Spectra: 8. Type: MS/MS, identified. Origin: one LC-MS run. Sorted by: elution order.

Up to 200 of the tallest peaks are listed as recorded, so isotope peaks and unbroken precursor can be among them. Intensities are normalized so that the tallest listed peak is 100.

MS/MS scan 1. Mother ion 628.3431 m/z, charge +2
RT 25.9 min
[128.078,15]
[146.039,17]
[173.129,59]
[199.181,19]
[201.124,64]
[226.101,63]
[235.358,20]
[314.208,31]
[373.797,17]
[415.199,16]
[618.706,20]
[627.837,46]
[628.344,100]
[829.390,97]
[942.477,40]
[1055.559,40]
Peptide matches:
#1 TVLISAHGNSTR, very likely, 90%
Modified residues: none | Precursor error: +2.9 ppm | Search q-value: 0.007 | Precursor neutral mass: 1254.672 Da
Annotated peaks: parent^2+ (628.344), y8 (829.390), b2 (201.124), a2 (173.129), y10 (1055.559), y9 (942.477), b3 (314.208), y8^2+ (415.199)

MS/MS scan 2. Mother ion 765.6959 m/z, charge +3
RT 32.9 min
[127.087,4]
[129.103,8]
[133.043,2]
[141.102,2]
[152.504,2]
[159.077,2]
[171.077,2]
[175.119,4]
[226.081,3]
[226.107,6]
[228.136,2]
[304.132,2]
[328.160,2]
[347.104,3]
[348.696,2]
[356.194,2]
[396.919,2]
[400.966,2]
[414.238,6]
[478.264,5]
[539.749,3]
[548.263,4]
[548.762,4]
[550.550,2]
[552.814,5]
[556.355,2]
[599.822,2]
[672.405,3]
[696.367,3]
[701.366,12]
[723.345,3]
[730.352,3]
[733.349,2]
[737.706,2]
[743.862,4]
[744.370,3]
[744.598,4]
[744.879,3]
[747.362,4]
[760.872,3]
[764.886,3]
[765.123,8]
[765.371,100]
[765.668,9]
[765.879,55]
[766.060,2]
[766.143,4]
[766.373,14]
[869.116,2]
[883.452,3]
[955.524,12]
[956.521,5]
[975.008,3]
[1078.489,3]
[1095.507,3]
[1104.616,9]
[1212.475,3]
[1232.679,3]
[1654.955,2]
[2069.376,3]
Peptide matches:
#1 GEC(cam)IAHAENDDKPADLSPTVR, very likely, 90%
Modified residues: carbamidomethylation on C3 | Precursor error: +2.7 ppm | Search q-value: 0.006 | Precursor neutral mass: 2294.066 Da
Annotated peaks: y9 (955.524), y9 M+1 (956.521), y9^2+ (478.264), y1 (175.119), b11 (1212.475), y6 (672.405), y18^2+ (975.008), b3 (347.104), imm C(cam) (133.043), y11^2+ (599.822), y4-17^2+ (228.136), a2 (159.077)

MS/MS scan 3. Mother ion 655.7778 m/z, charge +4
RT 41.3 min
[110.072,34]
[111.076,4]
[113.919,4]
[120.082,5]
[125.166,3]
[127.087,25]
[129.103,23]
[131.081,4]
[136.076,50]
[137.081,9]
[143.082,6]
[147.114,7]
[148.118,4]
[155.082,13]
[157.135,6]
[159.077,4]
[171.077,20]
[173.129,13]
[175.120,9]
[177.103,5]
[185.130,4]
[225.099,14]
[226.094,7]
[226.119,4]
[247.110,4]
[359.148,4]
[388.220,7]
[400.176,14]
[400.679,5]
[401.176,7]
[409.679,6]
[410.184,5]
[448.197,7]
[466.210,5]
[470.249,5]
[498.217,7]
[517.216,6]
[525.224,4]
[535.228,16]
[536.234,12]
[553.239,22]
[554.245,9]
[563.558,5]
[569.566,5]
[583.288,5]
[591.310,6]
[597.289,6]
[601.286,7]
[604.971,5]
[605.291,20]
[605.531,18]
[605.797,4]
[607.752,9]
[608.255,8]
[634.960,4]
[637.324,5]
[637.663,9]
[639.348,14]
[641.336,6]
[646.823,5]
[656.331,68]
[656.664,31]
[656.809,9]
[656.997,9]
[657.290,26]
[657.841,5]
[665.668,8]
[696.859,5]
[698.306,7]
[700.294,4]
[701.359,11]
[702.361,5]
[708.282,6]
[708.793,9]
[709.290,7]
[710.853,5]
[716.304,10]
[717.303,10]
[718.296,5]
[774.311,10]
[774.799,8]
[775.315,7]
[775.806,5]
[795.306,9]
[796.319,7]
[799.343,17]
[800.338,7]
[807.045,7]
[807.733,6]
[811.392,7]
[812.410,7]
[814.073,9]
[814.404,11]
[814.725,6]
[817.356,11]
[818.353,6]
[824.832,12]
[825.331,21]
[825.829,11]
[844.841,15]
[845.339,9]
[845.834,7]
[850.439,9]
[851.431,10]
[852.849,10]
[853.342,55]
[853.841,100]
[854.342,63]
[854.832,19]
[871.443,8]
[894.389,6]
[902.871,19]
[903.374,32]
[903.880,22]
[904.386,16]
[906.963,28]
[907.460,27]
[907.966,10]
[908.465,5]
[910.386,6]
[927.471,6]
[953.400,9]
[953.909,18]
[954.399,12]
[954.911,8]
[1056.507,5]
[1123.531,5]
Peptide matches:
#1 HSGPSSYTVGTMSDRFDC(cam)HYC(cam)R, very likely, 90%
Modified residues: carbamidomethylation on C18 and carbamidomethylation on C21 | Precursor error: +5.0 ppm | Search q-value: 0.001 | Precursor neutral mass: 2619.082 Da
Annotated peaks: imm Y (136.076), imm H (110.072), b6 (553.239), y20^3+ (799.343), b6-18 (535.228), b2 (225.099), b8-18^2+ (400.176), b6-18 M+1 (536.234), b8 (817.356), b7 (716.304), y13^2+ (852.849), b6 M+1 (554.245), y5 (795.306), imm Y M+1 (137.081), y1 (175.120), b7-18 (698.306), b5-18 (448.197), y3 (498.217), y10^2+ (708.282), b8 M+1 (818.353), imm F (120.082), b5 (466.210), b8-18^2+ M+1 (400.679), imm H M+1 (111.076)

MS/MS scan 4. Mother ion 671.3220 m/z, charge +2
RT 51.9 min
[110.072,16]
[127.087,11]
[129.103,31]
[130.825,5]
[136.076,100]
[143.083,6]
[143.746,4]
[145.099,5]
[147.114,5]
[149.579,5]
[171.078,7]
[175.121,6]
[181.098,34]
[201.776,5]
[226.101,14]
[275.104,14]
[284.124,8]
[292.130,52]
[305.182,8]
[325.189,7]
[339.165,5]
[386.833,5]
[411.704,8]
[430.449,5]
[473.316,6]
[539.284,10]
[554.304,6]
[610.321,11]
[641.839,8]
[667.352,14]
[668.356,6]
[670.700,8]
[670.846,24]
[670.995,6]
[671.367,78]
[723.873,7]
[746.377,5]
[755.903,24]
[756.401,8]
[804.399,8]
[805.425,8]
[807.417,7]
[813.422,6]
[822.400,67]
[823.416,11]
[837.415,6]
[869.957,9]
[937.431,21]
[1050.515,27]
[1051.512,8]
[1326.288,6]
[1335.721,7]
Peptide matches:
#1 YQLDPDASFSAK, near certain, 99%
Modified residues: none | Precursor error: +3.4 ppm | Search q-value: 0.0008 | Precursor neutral mass: 1340.629 Da
Annotated peaks: imm Y (136.076), y8 (822.400), b2 (292.130), y1-18 (129.103), y10 (1050.515), y9 (937.431), b2-17 (275.104), y6 (610.321), y5 (539.284), y10 M+1 (1051.512), y3 (305.182), y8^2+ (411.704), internal PDA (284.124), y8-18 (804.399), y1 (147.114)

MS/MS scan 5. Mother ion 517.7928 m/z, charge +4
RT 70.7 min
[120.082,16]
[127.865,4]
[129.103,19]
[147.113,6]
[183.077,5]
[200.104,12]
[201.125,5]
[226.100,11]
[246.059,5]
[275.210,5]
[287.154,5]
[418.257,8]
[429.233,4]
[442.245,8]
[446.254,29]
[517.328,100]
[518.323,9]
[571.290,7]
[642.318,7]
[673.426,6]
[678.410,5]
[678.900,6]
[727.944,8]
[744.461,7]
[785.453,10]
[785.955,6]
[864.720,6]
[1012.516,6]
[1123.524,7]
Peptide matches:
#1 AQADLDVARAEALAAVEVKK, very likely, 90%
Modified residues: none | Precursor error: +4.7 ppm | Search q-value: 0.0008 | Precursor neutral mass: 2067.142 Da
Annotated peaks: y1-18 (129.103), b2 (200.104), y15^2+ (785.453), internal DVAR (442.245), y14^2+ (727.944), y7 (744.461), b11-17 (1123.524), y15^2+ M+1 (785.955), y1 (147.113), y6 (673.426), y13^2+ (678.410), b2-17 (183.077), y2 (275.210)

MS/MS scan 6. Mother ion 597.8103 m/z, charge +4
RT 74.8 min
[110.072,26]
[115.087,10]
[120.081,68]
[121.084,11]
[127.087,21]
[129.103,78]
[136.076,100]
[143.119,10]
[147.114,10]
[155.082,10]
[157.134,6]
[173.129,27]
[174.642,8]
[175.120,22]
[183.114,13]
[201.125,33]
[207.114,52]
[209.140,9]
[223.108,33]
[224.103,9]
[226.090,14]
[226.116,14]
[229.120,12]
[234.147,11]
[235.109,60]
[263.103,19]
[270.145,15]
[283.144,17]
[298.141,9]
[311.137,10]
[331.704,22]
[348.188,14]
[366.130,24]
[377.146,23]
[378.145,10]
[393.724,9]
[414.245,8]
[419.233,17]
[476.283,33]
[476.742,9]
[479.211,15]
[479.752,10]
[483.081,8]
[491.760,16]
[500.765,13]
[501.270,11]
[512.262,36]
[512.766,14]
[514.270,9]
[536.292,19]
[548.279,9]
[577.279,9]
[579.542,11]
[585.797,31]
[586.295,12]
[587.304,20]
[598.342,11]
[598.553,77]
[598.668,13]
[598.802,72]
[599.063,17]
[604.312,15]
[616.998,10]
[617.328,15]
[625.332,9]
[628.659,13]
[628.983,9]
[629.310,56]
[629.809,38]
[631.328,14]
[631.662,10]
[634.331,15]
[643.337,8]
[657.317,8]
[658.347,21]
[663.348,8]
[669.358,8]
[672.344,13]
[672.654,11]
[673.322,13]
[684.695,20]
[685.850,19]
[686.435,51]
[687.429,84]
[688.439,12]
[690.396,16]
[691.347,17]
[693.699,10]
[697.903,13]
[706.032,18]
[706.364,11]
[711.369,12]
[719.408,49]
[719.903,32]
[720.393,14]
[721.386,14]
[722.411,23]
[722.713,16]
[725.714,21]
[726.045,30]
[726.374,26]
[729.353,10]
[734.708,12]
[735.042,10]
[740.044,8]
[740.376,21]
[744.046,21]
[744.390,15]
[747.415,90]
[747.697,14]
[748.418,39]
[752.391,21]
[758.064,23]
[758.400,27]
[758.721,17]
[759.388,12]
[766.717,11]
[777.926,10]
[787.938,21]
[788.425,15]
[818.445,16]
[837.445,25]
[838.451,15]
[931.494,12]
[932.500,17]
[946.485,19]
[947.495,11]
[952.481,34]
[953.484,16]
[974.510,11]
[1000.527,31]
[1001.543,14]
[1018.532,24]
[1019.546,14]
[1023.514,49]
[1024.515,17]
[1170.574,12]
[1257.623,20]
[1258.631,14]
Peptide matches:
#1 LGSRLYGPSSISFADDFVKNSK, near certain, 99%
Modified residues: none | Precursor error: -0.0 ppm | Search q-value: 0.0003 | Precursor neutral mass: 2387.212 Da
Annotated peaks: imm Y (136.076), b7 (747.415), y1-18 (129.103), imm F (120.081), y11^2+ (629.310), y9 (1023.514), b7 M+1 (748.418), y11^2+ M+1 (629.809), y9^2+ (512.262), y8 (952.481), y4 (476.283), b10-18 (1000.527), y10^2+ (585.797), y7 (837.445), b10 (1018.532), y6 (722.411), y20^3+ M+1 (740.376), y11 (1257.623), y12^2+ (685.850), y9 M+1 (1024.515), y7^2+ (419.233), b6 (690.396), y8 M+1 (953.484), y7 M+1 (838.451), y11 M+1 (1258.631), y9^2+ M+1 (512.766), y3 (348.188), b10-18^2+ (500.765), b9 (931.494), y10 (1170.574), y10^2+ M+1 (586.295), imm F M+1 (121.084), y2 (234.147), b10-18^2+ M+1 (501.270), a2 (143.119), y13^2+ (729.353), y1 (147.114), y8^2+ (476.742), y10-17^2+ (577.279), y20^3+ (740.044), b4 (414.245)

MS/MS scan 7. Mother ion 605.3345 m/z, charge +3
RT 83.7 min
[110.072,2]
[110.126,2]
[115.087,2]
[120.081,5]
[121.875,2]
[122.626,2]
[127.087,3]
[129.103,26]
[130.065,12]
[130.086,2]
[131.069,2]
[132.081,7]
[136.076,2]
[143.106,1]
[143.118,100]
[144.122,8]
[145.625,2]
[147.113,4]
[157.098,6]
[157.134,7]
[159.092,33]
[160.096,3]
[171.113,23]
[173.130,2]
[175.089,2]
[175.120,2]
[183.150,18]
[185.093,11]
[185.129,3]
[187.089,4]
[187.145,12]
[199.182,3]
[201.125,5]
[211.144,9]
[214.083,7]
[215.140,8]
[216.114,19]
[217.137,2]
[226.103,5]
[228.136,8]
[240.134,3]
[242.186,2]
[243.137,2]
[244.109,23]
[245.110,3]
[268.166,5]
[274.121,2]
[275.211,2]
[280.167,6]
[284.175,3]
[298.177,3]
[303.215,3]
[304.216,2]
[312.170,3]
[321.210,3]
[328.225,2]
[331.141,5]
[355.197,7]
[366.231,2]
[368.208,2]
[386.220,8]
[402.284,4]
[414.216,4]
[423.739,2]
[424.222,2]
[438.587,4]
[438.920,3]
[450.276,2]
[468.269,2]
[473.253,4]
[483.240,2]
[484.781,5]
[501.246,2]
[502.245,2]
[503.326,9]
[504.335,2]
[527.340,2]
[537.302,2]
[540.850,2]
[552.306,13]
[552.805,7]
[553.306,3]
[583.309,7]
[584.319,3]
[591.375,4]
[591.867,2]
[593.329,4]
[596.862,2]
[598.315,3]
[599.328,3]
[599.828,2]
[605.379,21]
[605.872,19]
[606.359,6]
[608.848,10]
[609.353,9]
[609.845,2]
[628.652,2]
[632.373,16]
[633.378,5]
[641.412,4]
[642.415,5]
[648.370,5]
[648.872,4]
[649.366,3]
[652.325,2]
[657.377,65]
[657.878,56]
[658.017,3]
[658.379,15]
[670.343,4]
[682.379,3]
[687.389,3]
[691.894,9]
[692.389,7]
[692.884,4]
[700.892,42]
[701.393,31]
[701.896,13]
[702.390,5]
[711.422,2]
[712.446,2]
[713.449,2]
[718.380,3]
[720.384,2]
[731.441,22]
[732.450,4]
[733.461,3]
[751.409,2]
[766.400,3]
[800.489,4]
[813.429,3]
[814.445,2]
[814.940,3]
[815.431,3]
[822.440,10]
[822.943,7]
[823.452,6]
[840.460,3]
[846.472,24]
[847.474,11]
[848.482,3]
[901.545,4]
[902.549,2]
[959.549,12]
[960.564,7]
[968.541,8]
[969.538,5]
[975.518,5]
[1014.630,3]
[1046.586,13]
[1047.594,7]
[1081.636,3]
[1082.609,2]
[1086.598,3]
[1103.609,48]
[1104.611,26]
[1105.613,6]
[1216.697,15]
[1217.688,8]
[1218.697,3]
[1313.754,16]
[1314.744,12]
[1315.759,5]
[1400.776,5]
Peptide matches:
#1 GIGWSPLGSLDVETVRK, near certain, 99%
Modified residues: none | Precursor error: +4.6 ppm | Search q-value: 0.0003 | Precursor neutral mass: 1812.982 Da
Annotated peaks: a2 (143.118), y12^2+ (657.377), y12^2+ M+1 (657.878), y10 (1103.609), y13^2+ (700.892), imm W (159.092), y13^2+ M+1 (701.393), y10 M+1 (1104.611), y1-18 (129.103), y7 (846.472), b2 (171.113), internal GW (244.109), y6 (731.441), internal GW-28 (216.114), internal PL-28 (183.150), y12 (1313.754), y5 (632.373), y11 (1216.697), y12^2+ M+2 (658.379), y10^2+ (552.306), y9 (1046.586), y13^2+ M+2 (701.896), y8 (959.549), y7 M+1 (847.474), internal SP (185.093), y11^2+ (608.848), y15^2+ (822.440), internal PL (211.144), y13-18^2+ (691.894), y11^2+ M+1 (609.353), y4 (503.326), a4 (386.220), a2 M+1 (144.122), b3 (228.136), y10^2+ M+1 (552.805), internal SPLG (355.197), internal PLGSLD (583.309), y9 M+1 (1047.594), y15^2+ M+1 (822.943), y13-18^2+ M+1 (692.389), internal SP-28 (157.098), internal SPL-18 (280.167), y10 M+2 (1105.613), internal SL (201.125), internal GWS (331.141), y12-18^2+ (648.370), internal PLG (268.166), y5 M+1 (633.378), y13 (1400.776), y6 M+1 (732.450), y1 (147.113), y12-18^2+ M+1 (648.872), b4 (414.216), y3 (402.284), a5 (473.253), imm W M+1 (160.096), parent-18^3+ (599.328), y2 (303.215), y15-18^2+ (813.429), internal SPL (298.177), internal GW M+1 (245.110), y7 M+2 (848.482), y10^2+ M+2 (553.306), internal WS (274.121), b5-18 (483.240), b5 (501.246), y7^2+ (423.739), internal SL-28 (173.130), y6^2+ (366.231), y1-17 (130.086)

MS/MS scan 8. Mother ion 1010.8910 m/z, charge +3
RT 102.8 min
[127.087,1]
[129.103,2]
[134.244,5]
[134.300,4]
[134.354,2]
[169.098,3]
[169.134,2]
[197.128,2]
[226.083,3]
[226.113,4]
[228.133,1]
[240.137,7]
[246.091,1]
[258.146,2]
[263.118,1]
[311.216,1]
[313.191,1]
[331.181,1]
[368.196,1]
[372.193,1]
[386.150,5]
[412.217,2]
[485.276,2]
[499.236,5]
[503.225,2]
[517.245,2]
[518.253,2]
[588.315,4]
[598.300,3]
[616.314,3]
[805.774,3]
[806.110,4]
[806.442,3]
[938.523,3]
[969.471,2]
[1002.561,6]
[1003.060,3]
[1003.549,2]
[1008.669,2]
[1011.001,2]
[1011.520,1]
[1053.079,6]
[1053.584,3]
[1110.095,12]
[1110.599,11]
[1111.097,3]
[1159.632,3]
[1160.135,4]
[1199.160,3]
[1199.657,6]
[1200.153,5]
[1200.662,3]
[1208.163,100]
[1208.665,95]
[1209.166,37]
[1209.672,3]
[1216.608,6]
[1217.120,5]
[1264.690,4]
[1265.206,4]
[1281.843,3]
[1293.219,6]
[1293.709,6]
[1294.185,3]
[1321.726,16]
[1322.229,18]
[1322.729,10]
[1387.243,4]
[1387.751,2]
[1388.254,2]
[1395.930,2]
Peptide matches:
#1 VSAMGGLPVNTGAALNYLLRNVLTSQAGSR, very likely, 90%
Modified residues: none | Precursor error: +14.2 ppm | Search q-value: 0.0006 | Precursor neutral mass: 3029.651 Da
Annotated peaks: y23^2+ (1208.163), y23^2+ M+1 (1208.665), y23^2+ M+2 (1209.166), y26^2+ M+1 (1322.229), y26^2+ (1321.726), y21^2+ (1110.095), y21^2+ M+1 (1110.599), y26^2+ M+2 (1322.729), b3-18 (240.137), y20^2+ (1053.079), y25^2+ (1293.219), y25^2+ M+1 (1293.709), y23-17^2+ (1199.657), y19^2+ (1002.561), y23-17^2+ M+1 (1200.153), y24^2+ (1264.690), a7 (588.315), y22^2+ M+1 (1160.135), y27^2+ (1387.243), y17^2+ (938.523), y20^2+ M+1 (1053.584), y21^2+ M+2 (1111.097), y19^2+ M+1 (1003.060), y22^2+ (1159.632), b7 (616.314), y23-18^2+ (1199.160), y23^2+ M+3 (1209.672), b7-18 (598.300), y23-17^2+ M+2 (1200.662), b2-18 (169.098), y27^2+ M+1 (1387.751), internal PV (197.128), y27^2+ M+2 (1388.254), b3 (258.146), internal PV-28 (169.134), b6 (503.225), internal PVNT (412.217), internal LN (228.133), y4-18 (372.193), internal MGG (246.091)

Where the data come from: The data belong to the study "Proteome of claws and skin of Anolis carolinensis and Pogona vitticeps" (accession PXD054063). Species in the dataset: Anolis carolinensis and Pogona vitticeps. Recorded for this sample: material: back skin. Proteins were proteolysed with trypsin. Instrument: Orbitrap Exploris 480 (fragmentation by HCD).